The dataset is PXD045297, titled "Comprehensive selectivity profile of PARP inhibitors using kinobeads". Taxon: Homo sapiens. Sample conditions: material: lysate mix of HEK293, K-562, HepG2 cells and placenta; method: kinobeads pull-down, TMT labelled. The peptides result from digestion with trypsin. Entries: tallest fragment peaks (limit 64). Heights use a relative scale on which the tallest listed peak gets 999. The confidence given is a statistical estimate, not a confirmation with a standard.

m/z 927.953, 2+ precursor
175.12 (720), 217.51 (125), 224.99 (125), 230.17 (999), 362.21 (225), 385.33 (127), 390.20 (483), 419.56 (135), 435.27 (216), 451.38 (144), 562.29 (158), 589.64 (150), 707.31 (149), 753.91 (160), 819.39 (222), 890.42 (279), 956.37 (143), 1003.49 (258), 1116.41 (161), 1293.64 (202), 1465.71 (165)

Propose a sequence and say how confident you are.
[+229.1629]-C[+57.0215]TAEQALQC[+57.0215]EFLR (confidence 0.99)

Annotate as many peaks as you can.
230.17 intact tag, 175.12 y1, 390.20 b1, 890.42 b6, 1003.49 b7, 362.21 a1, 819.39 b5, 435.27 y3, 1293.64 y10, 1465.71 y12, 562.29 b3, 707.31 y5-NH3

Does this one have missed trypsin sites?
Missed cleavages: none.

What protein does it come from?
Cyclin-dependent kinase 13 (CDK13, Q14004), residues 987 to 999.

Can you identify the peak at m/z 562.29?
The peak at m/z 562.29 belongs to b3, i.e. the first 3 residues (CTA), charge 1+.